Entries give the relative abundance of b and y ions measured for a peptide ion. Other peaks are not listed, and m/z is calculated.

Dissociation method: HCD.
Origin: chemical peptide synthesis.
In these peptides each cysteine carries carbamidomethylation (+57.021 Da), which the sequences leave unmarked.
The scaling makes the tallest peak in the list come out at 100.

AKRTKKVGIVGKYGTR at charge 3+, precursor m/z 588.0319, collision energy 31
357.243	20	b6++
390.722	20	y7++
406.777	30	b7++
435.288	10	b8++
475.775	10	y9++
491.830	90	b9++
496.251	30	y4+
525.309	10	y10++
541.364	90	b10++
569.875	20	b11++
624.346	10	y5+
633.922	20	b12++
681.368	100	y6+
713.478	10	b6+
780.436	60	y7+
950.542	30	y9+

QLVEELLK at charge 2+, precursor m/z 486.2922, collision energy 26
147.113	29	y1+
242.150	26	b2+
260.197	50	y2+
341.218	5	b3+
365.721	47	y6++
373.281	13	y3+
470.261	11	b4+
502.324	50	y4+
599.304	11	b5+
631.366	100	y5+
712.388	16	b6+
730.435	97	y6+
843.519	16	y7+

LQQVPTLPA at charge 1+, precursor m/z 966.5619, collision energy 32
187.108	42	y2+
242.150	54	b2+
300.192	17	y3+
370.208	100	b3+
469.277	26	b4+
498.292	35	y5+
566.330	3	b5+
597.361	4	y6+
667.377	3	b6+
780.461	8	b7+

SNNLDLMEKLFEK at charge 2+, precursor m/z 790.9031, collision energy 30
147.113	43	y1+
202.082	100	b2+
276.155	29	y2+
316.125	75	b3+
423.224	35	y3+
429.209	20	b4+
536.308	36	y4+
544.236	17	b5+
576.802	11	y9++
633.344	12	y10++
657.320	8	b6+
664.403	28	y5+
690.366	37	y11++
747.387	21	y12++
793.445	34	y6+
924.486	47	y7+
1037.570	39	y8+
1152.597	91	y9+
1158.582	16	b10+
1265.681	21	y10+
1305.651	12	b11+
1379.724	17	y11+

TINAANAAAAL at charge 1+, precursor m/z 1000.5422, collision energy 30
215.139	29	b2+
329.182	41	b3+
400.219	59	b4+
471.256	46	b5+
585.299	17	b6+
656.336	100	b7+
727.373	40	b8+
798.410	32	b9+
869.448	15	b10+

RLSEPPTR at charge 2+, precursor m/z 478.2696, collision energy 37
175.119	48	y1+
270.192	5	b2+
292.164	2	b5++
357.224	6	b3+
373.219	2	y3+
470.272	100	y4+
486.267	71	b4+
583.320	18	b5+
599.315	2	y5+
686.347	18	y6+
781.420	8	b7+
799.431	21	y7+

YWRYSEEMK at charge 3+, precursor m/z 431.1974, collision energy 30
147.113	38	y1+
253.629	2	b3++
278.153	34	y2+
407.196	4	y3+
471.721	31	y7++
506.251	3	b3+
536.238	6	y4+
564.761	100	y8++
623.271	5	y5+
756.346	2	b5+
786.334	4	y6+
885.389	4	b6+
1014.432	4	b7+

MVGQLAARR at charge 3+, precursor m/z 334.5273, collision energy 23
175.119	4	y1+
231.116	4	b2+
293.693	1	y5++
357.722	2	y6++
386.233	100	y7++
435.767	61	y8++

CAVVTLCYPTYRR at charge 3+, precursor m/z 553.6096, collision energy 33
175.119	13	y1+
232.075	37	b2+
331.143	23	b3+
346.696	1	y5++
428.227	2	y6++
508.243	8	y7++
564.785	15	y8++
615.308	59	y9++
664.843	95	y10++
692.384	9	y5+
714.377	100	y11++
749.895	20	y12++
855.447	2	y6+
1015.478	4	y7+

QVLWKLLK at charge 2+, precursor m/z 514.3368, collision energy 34
147.113	79	y1+
228.134	31	b2+
260.197	48	y2+
341.218	11	b3+
344.231	10	y5++
373.281	44	y3+
400.773	26	y6++
441.284	4	b7++
450.307	4	y7++
501.376	64	y4+
687.455	77	y5+
768.477	4	b6+
800.539	100	y6+
881.561	6	b7+
899.608	8	y7+

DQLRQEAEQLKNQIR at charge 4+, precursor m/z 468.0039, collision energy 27
175.119	5	y1+
244.093	15	b2+
288.203	3	y2+
329.703	3	y5++
385.693	1	b6++
386.245	5	y6++
416.262	2	y3+
450.275	7	y7++
485.251	1	b12+++
504.946	25	y12+++
514.796	13	y8++
530.305	9	y4+
542.641	100	y13+++
550.315	16	y9++
585.327	5	y14+++
614.836	5	y10++
641.337	1	b5+
658.399	4	y5+
670.352	4	b11++
678.865	2	y11++
771.484	2	y6+

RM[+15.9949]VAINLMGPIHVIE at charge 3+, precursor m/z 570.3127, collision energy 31
148.060	34	y1+
237.628	11	b4++
261.145	8	y2+
294.170	5	b5++
351.192	13	b6++
382.719	8	y7++
403.212	5	b3+
407.734	15	b7++
448.239	5	y8++
474.249	29	b4+
497.272	16	y4+
587.333	28	b5+
675.363	14	b12++
701.376	100	b6+
707.409	15	y6+
724.897	11	b13++
764.430	54	y7+
781.439	6	b14++
814.460	58	b7+
895.471	34	y8+
945.501	5	b8+
1008.555	5	y9+